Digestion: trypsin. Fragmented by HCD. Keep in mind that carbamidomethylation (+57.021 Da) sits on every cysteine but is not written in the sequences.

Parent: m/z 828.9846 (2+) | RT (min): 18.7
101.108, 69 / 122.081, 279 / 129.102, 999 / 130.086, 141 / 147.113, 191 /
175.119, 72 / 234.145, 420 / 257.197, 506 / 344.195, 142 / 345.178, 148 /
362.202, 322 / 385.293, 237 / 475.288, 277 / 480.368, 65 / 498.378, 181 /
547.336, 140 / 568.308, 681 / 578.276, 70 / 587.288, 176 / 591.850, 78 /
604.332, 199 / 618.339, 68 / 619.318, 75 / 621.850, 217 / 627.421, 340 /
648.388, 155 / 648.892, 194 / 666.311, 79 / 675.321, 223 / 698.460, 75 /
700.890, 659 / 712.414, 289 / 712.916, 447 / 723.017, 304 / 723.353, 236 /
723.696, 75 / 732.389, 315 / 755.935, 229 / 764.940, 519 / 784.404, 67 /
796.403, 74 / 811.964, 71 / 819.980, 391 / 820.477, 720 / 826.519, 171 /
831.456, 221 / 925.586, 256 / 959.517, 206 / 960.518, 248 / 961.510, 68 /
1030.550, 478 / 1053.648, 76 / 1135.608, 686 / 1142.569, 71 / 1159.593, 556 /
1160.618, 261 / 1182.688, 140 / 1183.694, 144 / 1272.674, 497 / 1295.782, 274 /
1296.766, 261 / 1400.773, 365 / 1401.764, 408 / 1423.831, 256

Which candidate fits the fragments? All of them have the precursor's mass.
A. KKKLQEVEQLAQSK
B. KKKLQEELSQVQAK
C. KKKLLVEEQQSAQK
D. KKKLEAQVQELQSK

D, i.e. KKKLEAQVQELQSK. Matches among the b and y ions: 16 for A, 10 for B, 10 for C and 29 for D.

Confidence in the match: 0.99
Peak identities:
101.108: a1
129.102: y1-H2O
130.086: y1-NH3
147.113: y1
234.145: y2
257.197: b2
344.195: y3-H2O
345.178: y3-NH3
362.202: y3
385.293: b3
475.288: y4
480.368: b4-H2O
498.378: b4
591.850: b10++
604.332: y5
627.421: b5
648.388: b11++
648.892: b11++ M+1
698.460: b6
700.890: y12++
712.414: b12++
712.916: b12++ M+1
732.389: y6
755.935: b13++
764.940: y13++
819.980: precursor-H2O++
820.477: precursor-NH3++
826.519: b7
831.456: y7
925.586: b8
959.517: y8
960.518: y8 M+1
1030.550: y9
1053.648: b9
1142.569: y10-NH3
1159.593: y10
1182.688: b10
1183.694: b10 M+1
1272.674: y11
1295.782: b11
1400.773: y12
1423.831: b12